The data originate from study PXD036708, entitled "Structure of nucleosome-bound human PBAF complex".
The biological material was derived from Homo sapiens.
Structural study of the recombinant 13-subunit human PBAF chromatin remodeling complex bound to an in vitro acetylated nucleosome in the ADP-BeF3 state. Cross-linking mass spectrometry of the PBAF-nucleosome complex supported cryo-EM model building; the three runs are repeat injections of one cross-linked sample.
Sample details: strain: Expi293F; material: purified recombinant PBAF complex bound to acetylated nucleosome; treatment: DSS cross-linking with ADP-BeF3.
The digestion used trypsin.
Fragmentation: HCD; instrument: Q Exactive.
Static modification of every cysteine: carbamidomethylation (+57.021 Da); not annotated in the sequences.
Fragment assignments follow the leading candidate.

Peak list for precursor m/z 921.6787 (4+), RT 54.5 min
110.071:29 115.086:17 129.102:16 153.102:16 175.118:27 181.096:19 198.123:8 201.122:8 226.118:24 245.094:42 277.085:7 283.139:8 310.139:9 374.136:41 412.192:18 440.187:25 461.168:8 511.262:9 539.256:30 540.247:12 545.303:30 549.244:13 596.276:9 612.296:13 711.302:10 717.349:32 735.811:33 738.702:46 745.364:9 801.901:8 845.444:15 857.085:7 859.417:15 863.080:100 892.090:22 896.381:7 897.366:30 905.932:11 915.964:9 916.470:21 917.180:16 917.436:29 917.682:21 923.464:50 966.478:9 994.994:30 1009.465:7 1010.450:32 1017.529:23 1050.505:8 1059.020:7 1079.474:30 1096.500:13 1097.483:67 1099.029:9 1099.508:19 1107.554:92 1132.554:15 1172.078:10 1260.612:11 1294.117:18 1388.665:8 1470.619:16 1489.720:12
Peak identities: imm H (110.071), y1 (175.118), int PQ-CO (198.123), int IS (201.122), int PQ (226.118), int PM(ox) (245.094), int M(ox)E (277.085), int PQG (283.139), int PM(ox)E (374.136), a4 (412.192), b4 (440.187), int SPM(ox)E (461.168), a5 (511.262), b5 (539.256), y4 (545.303), b11++ (549.244), b6 (596.276), int PQGTLD (612.296), b7 (711.302), y6 (717.349), b14++ (735.811), y20+++ (738.702), y13++ (745.364), y14++ (801.901), y7 (845.444), y15++ (859.417), y23+++ (863.080), y24+++ (892.090), b9 (897.366), y16++ (915.964), parent-H2O++++ (917.180), parent-H2O++++ M+1 (917.436), parent-H2O++++ M+2 (917.682), y17++ (966.478), y18++ (994.994), b10 (1010.450), y9 (1017.529), y19-NH3++ (1050.505), y19++ (1059.020), b11-H2O (1079.474), b11 (1097.483), y20-NH3++ (1099.029), y20++ (1107.554), y10 (1132.554), y21++ (1172.078), y11 (1260.612), y23++ (1294.117), y12 (1388.665), b14 (1470.619), y13 (1489.720)
Best match: TSNHVGN(deam)GEISPM(ox)EPQGTLDITQQDTAKGDQLER
Confidence in the match: very strong
Calculated mass: 3682.7017 Da
Error: -4.3 ppm
Intensity explained: 84%
Bonds covered: 24 of 33
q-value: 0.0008
Protein: AT-rich interactive domain-containing protein 2 (ARID2, Q68CP9)
Location: 1381-1414
Species: Homo sapiens
Observed mass: 3682.686 Da